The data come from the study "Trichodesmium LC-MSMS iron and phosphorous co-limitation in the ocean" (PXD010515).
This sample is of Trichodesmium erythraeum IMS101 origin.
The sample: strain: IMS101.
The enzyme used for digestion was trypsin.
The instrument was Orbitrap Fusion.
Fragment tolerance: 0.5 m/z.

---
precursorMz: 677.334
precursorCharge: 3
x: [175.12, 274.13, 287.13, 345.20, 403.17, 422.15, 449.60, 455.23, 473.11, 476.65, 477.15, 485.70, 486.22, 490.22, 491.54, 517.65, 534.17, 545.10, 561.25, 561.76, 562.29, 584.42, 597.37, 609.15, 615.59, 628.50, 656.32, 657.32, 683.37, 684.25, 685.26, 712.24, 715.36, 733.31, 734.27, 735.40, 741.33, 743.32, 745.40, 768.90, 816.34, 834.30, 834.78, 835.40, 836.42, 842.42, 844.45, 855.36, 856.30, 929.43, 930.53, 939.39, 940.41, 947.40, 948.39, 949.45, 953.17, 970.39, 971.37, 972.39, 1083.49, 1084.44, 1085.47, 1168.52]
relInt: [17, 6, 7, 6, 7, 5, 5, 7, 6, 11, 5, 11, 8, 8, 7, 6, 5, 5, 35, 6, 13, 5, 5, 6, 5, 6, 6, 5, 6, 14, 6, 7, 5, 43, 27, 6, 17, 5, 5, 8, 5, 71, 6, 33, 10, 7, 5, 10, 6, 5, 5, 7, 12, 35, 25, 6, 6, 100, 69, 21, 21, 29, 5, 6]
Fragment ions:
175.12 y1 +R
403.17 y3 +ID
490.22 y4 +S
561.25 y5 +A
733.31 y7 +GD
834.30 y8 +T
947.40 y9 +L
684.25 b7
741.33 b8 +G
855.36 b9 +N
970.39 b10 +D
485.70 b10^2
1083.49 b11 +I
715.36 y7-H2O
816.34 y8-H2O
929.43 y9-H2O
476.65 b10-H2O^2
656.32 a7
685.26 b7 M+1
856.30 b9 M+1
948.39 y9 M+1
971.37 b10 M+1
Best hit: DRLNGGAGNDILTGDASIDR
Chance of being right: 99%
Modifications: none | Formula: C81H136N28O33 | Calculated monoisotopic mass: 2028.9825 Da | Backbone bonds with an ion: 11 of 19 | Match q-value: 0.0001 | Protein match: Hemolysin-type calcium-binding region (Tery_3467, Q10YW6) | Precursor neutral mass: 2028.980 Da | Order not fixed by the main ion series: D1-A7, G14-D15, I18-D19